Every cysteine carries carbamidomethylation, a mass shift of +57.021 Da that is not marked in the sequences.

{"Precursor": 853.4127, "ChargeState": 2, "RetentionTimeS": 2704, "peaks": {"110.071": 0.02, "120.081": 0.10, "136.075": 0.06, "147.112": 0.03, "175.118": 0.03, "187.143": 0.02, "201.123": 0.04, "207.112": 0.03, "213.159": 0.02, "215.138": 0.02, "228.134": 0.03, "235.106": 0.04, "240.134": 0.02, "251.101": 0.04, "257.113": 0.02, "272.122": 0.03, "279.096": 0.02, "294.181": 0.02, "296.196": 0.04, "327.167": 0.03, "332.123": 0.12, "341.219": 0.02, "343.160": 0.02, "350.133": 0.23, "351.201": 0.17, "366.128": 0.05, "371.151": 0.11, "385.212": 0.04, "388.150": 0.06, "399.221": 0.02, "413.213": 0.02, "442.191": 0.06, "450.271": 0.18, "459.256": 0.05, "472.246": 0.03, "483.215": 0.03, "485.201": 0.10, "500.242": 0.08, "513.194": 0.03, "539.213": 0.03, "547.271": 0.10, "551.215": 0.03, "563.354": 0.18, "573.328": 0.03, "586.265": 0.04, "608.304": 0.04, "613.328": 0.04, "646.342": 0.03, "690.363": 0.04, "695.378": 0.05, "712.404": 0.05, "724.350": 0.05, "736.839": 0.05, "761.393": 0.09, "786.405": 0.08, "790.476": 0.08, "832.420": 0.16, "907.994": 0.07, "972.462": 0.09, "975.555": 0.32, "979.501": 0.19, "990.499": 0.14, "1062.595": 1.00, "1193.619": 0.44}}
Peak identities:
y1 147.112
y2 294.181
y3 351.201
y4 450.271
y5 563.354
y7 790.476
y9 975.555
y10 1062.595
y11 1193.619
b2 235.106
b3 350.133
b4 513.194
b3-H2O 332.123
a2 207.112
a4 485.201
internal LV 213.159
internal NI 228.134
internal DY-CO 251.101
internal DY 279.096
internal NIL 341.219
internal SDY 366.128
internal GQNI 413.213
immonium F 120.081
immonium Y 136.075
Putative IDs:
* FSDYMSGQNILVGFK (0.99)
Chemical formula: C78H116N18O23S
Calculated mass: 1704.8181 Da
Error: -4.3 ppm
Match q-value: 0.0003
Precursor neutral mass: 1704.811 Da
Residues the ladder does not order: F1-S2, G7-Q8, N9-I10

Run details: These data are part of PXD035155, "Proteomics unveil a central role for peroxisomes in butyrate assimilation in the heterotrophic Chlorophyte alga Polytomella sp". Species: Polytomella sp. SAG 198.80. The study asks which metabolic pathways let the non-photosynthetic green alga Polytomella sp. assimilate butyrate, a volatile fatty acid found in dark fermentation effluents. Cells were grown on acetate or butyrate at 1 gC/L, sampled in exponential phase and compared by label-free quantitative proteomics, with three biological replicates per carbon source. Sample details: strain: SAG 198.80; material: cells; medium: HBP medium with butyrate (1 gC/L); time: exponential growth phase. Proteins were subjected to digestion with trypsin. Acquisition was done on Q Exactive HF.